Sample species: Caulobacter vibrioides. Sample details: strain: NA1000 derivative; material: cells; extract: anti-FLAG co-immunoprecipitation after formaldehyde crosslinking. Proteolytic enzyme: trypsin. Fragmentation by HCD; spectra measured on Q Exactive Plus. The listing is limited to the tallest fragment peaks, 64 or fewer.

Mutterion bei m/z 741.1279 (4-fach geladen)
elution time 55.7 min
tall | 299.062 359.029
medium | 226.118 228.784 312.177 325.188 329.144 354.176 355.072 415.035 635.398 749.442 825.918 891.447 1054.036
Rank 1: AQELIEATPGAVMPQQFENSANPLIHR 60%
Ions assigned: int. PGA = 226.118 | y2 = 312.177 | int. NPL = 325.188 | b3 = 329.144 | int. PQQ = 354.176 | y5 = 635.398 | y6 = 749.442 | y14(2+) = 825.918 | y15(2+) = 891.447